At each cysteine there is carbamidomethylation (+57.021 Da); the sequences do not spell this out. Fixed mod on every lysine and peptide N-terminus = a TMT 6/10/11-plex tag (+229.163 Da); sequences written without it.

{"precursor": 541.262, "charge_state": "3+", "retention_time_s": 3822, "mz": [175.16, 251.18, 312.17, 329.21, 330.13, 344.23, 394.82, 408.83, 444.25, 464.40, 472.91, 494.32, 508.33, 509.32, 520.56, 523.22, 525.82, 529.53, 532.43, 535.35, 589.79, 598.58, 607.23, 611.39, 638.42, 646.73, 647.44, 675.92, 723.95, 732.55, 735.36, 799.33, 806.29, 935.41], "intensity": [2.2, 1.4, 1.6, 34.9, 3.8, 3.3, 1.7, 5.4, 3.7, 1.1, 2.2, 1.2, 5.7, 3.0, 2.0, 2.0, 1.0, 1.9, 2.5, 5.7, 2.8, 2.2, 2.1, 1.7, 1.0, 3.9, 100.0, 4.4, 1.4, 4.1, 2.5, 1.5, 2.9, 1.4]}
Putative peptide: RDGEEAGAYDGPR, 0.99
Formula: C64[13C]4H105N20[15N]O25
Calculated mass: 1620.7695 Da
Share of listed intensity explained: 81%
Backbone bonds with an ion: 9 of 12
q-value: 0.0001
From protein: Protein disulfide-isomerase A3 (Pdia3, P11598)
Residues: 107-119
Taxon: Rattus norvegicus
Neutral mass: 1620.764 Da
Order not fixed by the main ion series: R1-E4
Fragment matches: {"175.16": "y1", "329.21": "y3", "344.23": "b4^2+", "408.83": "b5^2+", "472.91": "b7^2+", "508.33": "b8^2+", "535.35": "prec-18^3+", "589.79": "b9^2+", "607.23": "y5", "647.44": "b10^2+", "675.92": "b11^2+", "735.36": "y7", "806.29": "y8", "935.41": "y9"}

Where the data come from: The sample is from Rattus norvegicus. Sample conditions: strain: Han Wistar (RjHan:WI); time: 12 weeks on diet; diet: CDAA and CSAA animals mixed in one TMT plex. enzyme=trypsin. Which instrument and fragmentation? Orbitrap Fusion Lumos and CID. Fragment tolerance: 0.5 m/z.